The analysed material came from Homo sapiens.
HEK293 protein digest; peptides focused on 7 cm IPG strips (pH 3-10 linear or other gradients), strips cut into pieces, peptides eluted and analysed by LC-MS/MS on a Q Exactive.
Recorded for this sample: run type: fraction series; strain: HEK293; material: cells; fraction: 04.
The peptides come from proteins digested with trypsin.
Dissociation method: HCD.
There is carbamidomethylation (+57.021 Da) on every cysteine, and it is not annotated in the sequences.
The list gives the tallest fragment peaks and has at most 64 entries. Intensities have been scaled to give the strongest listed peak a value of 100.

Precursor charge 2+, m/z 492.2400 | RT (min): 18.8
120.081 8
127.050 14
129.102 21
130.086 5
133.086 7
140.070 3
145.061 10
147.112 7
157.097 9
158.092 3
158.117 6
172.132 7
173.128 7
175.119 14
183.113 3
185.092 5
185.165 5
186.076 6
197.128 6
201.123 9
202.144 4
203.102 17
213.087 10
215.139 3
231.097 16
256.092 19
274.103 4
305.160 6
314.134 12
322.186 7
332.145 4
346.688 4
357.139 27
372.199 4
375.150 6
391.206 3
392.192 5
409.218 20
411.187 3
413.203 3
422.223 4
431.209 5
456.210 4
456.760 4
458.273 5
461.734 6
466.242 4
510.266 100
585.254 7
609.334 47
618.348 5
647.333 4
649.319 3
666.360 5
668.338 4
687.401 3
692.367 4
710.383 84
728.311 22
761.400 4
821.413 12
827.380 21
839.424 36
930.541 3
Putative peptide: (carb)-TETVTSFR
Assignment confidence: good, 90%
Modifications: carbamylation on the N-terminus
Calculated monoisotopic mass: 982.4720 Da
Mass error: -6.6 ppm
Matched intensity: 67%
Cleavages seen: 7 of 7
Observed mass: 982.465 Da
Stretches of unproven order: none
Fragment matches:
510.266: y4
710.383: y6
609.334: y5
839.424: y7
357.139: b3-H2O
409.218: y3
256.092: b2-H2O
203.102: int(ET-CO)
231.097: int(ET)
175.119: y1
821.413: y7-H2O
213.087: int(ET-H2O)
145.061: b1
201.123: int(TV)
120.081: immonium F
322.186: y2
173.128: int(TV-CO)
305.160: y2-NH3
375.150: b3
392.192: y3-NH3
456.210: b4-H2O
346.688: y6-H2O²⁺
692.367: y6-H2O
274.103: b2
158.092: y1-NH3
391.206: y3-H2O
183.113: int(TV-H2O)